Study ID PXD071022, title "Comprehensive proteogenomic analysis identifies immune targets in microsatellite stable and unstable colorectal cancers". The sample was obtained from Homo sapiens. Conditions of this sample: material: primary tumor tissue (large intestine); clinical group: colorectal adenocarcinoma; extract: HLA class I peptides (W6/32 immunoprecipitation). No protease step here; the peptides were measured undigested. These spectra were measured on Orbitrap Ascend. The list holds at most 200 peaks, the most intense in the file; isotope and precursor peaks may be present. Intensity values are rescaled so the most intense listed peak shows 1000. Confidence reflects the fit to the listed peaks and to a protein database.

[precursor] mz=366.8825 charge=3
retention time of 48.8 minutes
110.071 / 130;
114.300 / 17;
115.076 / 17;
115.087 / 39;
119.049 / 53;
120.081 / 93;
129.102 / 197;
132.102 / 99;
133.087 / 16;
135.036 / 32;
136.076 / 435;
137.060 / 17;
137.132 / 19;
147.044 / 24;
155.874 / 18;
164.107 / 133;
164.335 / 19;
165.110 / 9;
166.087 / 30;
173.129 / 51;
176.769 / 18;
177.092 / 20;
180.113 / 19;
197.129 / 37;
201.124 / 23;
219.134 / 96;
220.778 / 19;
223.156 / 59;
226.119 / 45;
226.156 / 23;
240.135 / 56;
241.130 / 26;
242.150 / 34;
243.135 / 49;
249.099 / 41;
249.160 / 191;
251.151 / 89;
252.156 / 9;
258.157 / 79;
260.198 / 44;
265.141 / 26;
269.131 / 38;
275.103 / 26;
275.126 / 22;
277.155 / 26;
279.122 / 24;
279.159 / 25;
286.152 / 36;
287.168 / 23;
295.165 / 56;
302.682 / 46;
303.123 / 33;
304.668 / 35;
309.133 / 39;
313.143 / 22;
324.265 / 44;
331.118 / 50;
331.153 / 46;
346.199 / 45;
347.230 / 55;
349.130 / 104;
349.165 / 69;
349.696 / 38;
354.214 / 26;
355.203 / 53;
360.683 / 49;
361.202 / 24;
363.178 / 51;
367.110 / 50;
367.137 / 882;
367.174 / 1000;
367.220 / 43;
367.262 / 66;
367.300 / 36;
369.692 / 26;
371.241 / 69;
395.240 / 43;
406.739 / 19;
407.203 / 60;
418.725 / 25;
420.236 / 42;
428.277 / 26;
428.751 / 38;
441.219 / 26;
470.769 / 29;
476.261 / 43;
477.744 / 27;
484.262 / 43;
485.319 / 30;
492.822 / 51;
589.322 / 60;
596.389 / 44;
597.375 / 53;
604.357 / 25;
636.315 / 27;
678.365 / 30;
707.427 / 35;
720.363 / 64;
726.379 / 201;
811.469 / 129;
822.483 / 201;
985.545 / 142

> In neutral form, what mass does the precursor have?
A neutral mass of 1097.626 Da follows from (m/z − 1.00728) × 3.

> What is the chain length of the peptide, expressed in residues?
9 residues in total.

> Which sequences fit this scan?
* IYPQHLKSL 0.99

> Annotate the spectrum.
immonium H 110.071 | y1 132.102 | immonium Y 136.076 | y2-H2O 201.124 | y2 219.134 | a2 249.160 | b2 277.155 | y3 347.230 | y6-H2O++ 354.214 | internal PQH 363.178 | internal PQHL 476.261 | y5 597.375 | internal PQHLK 604.357 | y6-H2O 707.427 | y7 822.483 | y8 985.545

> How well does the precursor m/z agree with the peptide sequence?
Error in ppm: +2.1 (calculated m/z 366.8817).

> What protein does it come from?
Mediator of RNA polymerase II transcription subunit 13 (MED13, Q9UHV7), residues 1706 to 1714.

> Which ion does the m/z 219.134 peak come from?
m/z 219.134 is identified as y2, representing the last 2 residues (SL), charge 1+.

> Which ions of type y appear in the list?
y1, y2, y3, y5, y7 and y8.